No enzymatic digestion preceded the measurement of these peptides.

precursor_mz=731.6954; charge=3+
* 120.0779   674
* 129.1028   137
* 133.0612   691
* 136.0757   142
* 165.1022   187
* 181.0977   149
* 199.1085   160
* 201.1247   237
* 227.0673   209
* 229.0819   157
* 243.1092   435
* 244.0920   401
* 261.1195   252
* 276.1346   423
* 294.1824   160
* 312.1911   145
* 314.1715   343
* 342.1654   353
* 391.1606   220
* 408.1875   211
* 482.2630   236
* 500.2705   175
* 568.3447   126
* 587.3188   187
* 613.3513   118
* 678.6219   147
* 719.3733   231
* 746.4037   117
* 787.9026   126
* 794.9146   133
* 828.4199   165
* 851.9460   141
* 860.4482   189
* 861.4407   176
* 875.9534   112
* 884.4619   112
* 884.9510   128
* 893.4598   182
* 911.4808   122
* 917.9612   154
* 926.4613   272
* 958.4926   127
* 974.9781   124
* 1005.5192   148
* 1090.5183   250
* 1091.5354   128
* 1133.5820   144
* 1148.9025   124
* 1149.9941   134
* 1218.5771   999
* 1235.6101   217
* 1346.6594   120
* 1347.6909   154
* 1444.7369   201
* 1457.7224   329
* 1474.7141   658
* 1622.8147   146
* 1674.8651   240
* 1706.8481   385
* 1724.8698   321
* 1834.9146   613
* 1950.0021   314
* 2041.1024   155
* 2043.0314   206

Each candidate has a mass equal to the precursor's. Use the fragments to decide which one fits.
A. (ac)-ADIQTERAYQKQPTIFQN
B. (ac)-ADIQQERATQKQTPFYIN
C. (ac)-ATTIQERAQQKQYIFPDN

(ac)-ADIQTERAYQKQPTIFQN (A).

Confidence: 0.99
Interpreted peaks: imm(F) (120.0779) | y1 (133.0612) | imm(Y) (136.0757) | internal PT-H2O (181.0977) | internal PT (199.1085) | b2 (229.0819) | y2-H2O (243.1092) | y2-NH3 (244.0920) | y2 (261.1195) | internal FQ (276.1346) | internal PTI-H2O (294.1824) | internal PTI (312.1911) | a3 (314.1715) | b3 (342.1654) | y3-NH3 (391.1606) | y3 (408.1875) | internal PTIFQ (587.3188) | y6 (719.3733) | b15-H2O++ (884.4619) | b15-NH3++ (884.9510) | b15++ (893.4598) | y15-NH3++ (917.9612) | y15++ (926.4613) | y8-NH3 (958.4926) | b9 (1090.5183) | b10 (1218.5771) | b11 (1346.6594) | b12 (1474.7141) | y13 (1622.8147) | y14-NH3 (1706.8481) | y15-NH3 (1834.9146) | b17-H2O (2043.0314)